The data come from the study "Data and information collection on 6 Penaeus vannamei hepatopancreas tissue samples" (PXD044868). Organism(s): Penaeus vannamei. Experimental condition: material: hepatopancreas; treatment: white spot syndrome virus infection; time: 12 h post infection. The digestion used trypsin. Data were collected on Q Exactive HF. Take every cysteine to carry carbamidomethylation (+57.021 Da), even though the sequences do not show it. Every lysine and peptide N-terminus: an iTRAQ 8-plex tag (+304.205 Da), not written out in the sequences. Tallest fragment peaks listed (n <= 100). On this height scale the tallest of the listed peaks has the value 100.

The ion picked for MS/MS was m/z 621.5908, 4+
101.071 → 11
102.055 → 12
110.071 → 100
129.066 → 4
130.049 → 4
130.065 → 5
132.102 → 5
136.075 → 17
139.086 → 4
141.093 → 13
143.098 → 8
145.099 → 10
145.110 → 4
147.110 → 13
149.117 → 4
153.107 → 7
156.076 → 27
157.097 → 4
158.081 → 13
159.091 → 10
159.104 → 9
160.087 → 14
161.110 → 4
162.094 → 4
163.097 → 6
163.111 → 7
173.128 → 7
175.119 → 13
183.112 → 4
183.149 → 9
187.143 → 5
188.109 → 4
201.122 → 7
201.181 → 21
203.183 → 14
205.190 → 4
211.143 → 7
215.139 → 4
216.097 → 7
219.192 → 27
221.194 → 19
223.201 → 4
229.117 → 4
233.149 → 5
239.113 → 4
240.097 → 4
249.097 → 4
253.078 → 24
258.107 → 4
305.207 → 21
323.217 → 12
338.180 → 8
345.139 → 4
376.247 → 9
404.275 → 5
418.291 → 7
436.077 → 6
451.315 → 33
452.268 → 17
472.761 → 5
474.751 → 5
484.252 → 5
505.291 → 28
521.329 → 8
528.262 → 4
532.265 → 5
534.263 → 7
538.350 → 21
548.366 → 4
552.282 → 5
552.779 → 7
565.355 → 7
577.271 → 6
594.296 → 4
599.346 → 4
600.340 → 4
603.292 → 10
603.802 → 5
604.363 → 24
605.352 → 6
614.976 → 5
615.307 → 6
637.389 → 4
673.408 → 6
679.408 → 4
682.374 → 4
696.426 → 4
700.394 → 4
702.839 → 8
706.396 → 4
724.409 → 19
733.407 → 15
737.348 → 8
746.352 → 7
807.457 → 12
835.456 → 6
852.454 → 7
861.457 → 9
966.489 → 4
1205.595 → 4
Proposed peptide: AEVEQSQELISLQGESK, very high
Modifications: only the fixed ones; Calculated monoisotopic mass: 2482.3376 Da; Error: -1.4 ppm; Backbone bonds with an ion: 9 of 16; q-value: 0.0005; Neutral mass: 2482.334 Da
Fragment assignments: imm. Q (101.071); imm. E (102.055); b1 (376.247); y1 (451.315); b2 (505.291); y2-NH3 (521.329); y2 (538.350); b3 (604.363); y4-H2O (706.396); y4 (724.409); b4 (733.407); y5-NH3 (835.456); b5 (861.457); b8 (1205.595)